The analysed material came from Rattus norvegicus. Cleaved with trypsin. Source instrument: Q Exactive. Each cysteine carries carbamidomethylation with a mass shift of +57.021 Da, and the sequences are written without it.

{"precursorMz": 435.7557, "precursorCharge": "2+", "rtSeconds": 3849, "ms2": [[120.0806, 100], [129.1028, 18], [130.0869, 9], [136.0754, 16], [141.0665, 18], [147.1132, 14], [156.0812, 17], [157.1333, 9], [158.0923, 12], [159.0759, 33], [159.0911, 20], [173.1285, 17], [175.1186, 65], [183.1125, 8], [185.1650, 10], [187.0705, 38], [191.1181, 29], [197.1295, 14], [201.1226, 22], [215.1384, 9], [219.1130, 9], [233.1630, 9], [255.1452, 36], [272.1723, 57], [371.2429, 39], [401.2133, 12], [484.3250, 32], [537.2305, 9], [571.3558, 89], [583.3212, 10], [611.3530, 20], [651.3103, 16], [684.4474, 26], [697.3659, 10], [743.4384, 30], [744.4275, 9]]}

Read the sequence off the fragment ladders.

In neutral form, the 2+ precursor at m/z 435.7557 has a mass of 869.497 Da.

y series, C-terminal residue first, counted from water plus a proton (19.018):
y1 175.1186: +156.1008 = R
y2 272.1723: +97.0537 = P
y3 371.2429: +99.0706 = V
y4 484.3250: +113.0821 = L/I
y5 571.3558: +87.0308 = S
y6 684.4474: +113.0916 = L/I
Gap between the last y ion and the whole peptide (MH+): 186.06 = a mass that would fit A + D, or E + G

Result: (186.06 Da)LSLVPR, incomplete where a mass is shown. I and L are not distinguished.

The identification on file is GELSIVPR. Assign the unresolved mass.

186.06 = GE (calculated 186.064)
Its calculated mass is 869.497 Da, and the precursor gives 869.497.

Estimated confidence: very high
Peak assignments:
158.0923 y(1)-17
159.0759 a(2)
173.1285 internal-LS-28
175.1186 y(1)
183.1125 internal-LS-18
187.0705 b(2)
197.1295 internal-VP
201.1226 internal-LS
255.1452 y(2)-17
272.1723 y(2)
371.2429 y(3)
484.3250 y(4)
571.3558 y(5)
684.4474 y(6)